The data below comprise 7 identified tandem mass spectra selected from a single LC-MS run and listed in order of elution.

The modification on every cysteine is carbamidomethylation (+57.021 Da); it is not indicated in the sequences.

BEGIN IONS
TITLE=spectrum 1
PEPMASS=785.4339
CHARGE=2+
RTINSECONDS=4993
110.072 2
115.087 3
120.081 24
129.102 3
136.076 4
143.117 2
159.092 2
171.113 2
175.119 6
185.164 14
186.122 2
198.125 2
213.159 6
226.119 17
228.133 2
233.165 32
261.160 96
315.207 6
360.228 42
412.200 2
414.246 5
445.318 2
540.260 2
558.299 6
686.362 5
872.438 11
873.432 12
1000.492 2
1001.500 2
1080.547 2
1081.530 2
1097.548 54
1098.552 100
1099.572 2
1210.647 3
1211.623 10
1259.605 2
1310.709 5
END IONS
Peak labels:
120.081 imm(F)
159.092 imm(W)
175.119 y1
185.164 LV-CO internal
198.125 PQ-CO internal
213.159 LV internal
226.119 PQ internal
233.165 a2
261.160 b2
360.228 b3
412.200 PQW internal
414.246 y4
540.260 PQWQ internal
558.299 y6
686.362 y7
872.438 y8
1000.492 y9
1001.500 y9 iso1
1097.548 y10
Suggested sequence: FLVIPQWQGSPAAR [firm]
Mods: none | Elemental formula: C74H112N20O18 | Explained intensity: 67% | Bond coverage: 9 of 13 | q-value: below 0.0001

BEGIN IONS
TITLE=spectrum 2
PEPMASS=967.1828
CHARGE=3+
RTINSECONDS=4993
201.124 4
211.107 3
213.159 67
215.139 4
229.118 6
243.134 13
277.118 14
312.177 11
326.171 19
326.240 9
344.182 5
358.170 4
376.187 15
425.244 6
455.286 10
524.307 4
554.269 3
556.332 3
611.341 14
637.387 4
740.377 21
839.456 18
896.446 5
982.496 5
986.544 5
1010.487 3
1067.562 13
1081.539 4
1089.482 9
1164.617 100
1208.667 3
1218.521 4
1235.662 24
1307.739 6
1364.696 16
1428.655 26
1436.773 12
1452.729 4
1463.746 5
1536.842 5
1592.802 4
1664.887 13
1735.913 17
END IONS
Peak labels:
201.124 TV internal
211.107 EV-H2O internal
213.159 b2
215.139 IE-CO internal
229.118 EV internal
243.134 IE internal
312.177 y2
326.171 PVE internal
326.240 b3
344.182 IET internal
455.286 b4
556.332 b5
611.341 y4
637.387 b6-H2O
740.377 y5
839.456 y6
1067.562 y8
1164.617 y9
1208.667 b11
1235.662 y10
1307.739 b12
1364.696 y11
1436.773 b13
1463.746 y12
1592.802 y13
1664.887 b15
1735.913 b16
Suggested sequence: IVIETVNPGREVEVEAPVEVEWLHR [firm]
Mods: none | Elemental formula: C130H207N35O40 | Explained intensity: 79% | Bond coverage: 15 of 24 | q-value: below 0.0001

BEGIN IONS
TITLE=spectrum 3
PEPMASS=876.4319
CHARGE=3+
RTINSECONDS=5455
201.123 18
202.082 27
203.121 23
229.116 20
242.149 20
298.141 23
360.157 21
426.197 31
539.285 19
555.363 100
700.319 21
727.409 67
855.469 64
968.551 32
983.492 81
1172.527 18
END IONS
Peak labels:
201.123 VE-CO internal
203.121 a2
229.116 VE internal
242.149 LQ internal
360.157 b3
555.363 y5
727.409 y7
855.469 y8
968.551 y9
983.492 y19-NH3²⁺
Suggested sequence: MVEPTSGEVEIDGESVLQGDPVALR [good]
Mods: none | Elemental formula: C111H183N29O42S | Explained intensity: 76% | Bond coverage: 5 of 24 | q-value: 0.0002

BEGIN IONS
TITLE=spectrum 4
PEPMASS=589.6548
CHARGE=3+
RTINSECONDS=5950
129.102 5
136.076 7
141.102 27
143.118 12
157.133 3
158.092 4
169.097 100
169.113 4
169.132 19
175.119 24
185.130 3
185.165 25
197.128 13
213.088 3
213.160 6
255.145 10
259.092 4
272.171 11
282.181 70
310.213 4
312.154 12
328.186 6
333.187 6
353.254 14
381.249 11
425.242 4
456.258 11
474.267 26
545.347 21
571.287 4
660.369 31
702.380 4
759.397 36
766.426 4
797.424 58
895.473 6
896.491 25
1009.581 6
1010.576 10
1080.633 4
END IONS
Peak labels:
158.092 y1-NH3
175.119 y1
185.165 a2
213.160 b2
255.145 y2-NH3
272.171 y2
310.213 PVI internal
312.154 DPV internal
328.186 b3
425.242 b4
456.258 y4-H2O
474.267 y4
571.287 y5-H2O
702.380 y6
759.397 y7
766.426 b7
895.473 b8
Suggested sequence: VLDPVIEELGLDTTPR [firm]
Mods: none | Elemental formula: C78H131N19O27 | Explained intensity: 30% | Bond coverage: 10 of 15 | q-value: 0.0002

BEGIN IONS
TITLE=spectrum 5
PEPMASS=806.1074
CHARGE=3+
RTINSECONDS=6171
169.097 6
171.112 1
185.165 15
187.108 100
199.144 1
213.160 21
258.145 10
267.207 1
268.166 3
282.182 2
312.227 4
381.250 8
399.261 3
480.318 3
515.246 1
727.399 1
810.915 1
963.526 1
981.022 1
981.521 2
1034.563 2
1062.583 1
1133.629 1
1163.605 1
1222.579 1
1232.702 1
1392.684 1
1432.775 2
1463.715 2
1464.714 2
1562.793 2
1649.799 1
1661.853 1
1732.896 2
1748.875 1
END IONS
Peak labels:
169.097 y2-H2O
171.112 LG internal
185.165 a2
187.108 y2
199.144 VV internal
213.160 b2
258.145 y3
268.166 VAP internal
312.227 b3
381.250 b4-H2O
399.261 b4
480.318 b5-H2O
727.399 b7
810.915 b15²⁺
981.022 b19²⁺
981.521 b19²⁺ iso1
Suggested sequence: LVVSVNDAEAKELHDVLGAVVAPA [good]
Mods: none | Elemental formula: C107H178N28O35 | Explained intensity: 86% | Bond coverage: 8 of 23 | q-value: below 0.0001

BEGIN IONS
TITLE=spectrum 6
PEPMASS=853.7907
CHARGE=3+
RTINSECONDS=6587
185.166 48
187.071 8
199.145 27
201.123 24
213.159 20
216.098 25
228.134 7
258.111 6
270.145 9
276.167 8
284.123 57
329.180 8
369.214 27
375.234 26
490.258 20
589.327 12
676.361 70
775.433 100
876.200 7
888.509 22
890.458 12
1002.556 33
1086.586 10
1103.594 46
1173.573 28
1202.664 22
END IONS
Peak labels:
185.166 LV-CO internal
187.071 AD internal
199.145 b2
201.123 TV internal
213.159 LV internal
216.098 TN internal
228.134 VQ internal
276.167 y2
284.123 PAD internal
329.180 TVQ internal
369.214 b4-H2O
375.234 y3
490.258 y4
589.327 y5
676.361 y6
775.433 y7
888.509 y8
890.458 b8
1002.556 y9
1086.586 y10-NH3
1103.594 y10
1173.573 b11
1202.664 y11
Suggested sequence: VVSTVQEFPADLAVTNLVSVDVTR [firm]
Mods: none | Elemental formula: C113H187N29O38 | Explained intensity: 97% | Bond coverage: 13 of 23 | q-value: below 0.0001

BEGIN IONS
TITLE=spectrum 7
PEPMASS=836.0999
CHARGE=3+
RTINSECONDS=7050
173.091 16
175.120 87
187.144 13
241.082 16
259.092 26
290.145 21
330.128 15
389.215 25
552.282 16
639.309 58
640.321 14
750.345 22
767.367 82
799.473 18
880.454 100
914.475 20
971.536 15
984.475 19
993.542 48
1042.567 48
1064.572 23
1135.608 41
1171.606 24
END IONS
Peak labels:
173.091 AT internal
175.120 y1
241.082 EE-H2O internal
259.092 EE internal
290.145 y2
330.128 AEE internal
389.215 y3
552.282 y4
639.309 y5
750.345 y6-NH3
767.367 y6
799.473 b7
880.454 y7
971.536 b9
993.542 y8
1042.567 b10
1064.572 y9
1135.608 y10
1171.606 b11
Suggested sequence: RPFIATIDGAEEAAALLQSYVDR [firm]
Mods: none | Elemental formula: C111H176N30O36 | Explained intensity: 91% | Bond coverage: 14 of 22 | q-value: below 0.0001

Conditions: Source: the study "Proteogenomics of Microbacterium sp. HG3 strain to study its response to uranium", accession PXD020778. Source species: Microbacterium sp. Experimental condition: strain: HG3. The digesting enzyme was trypsin. Spectra were acquired on Q Exactive HF.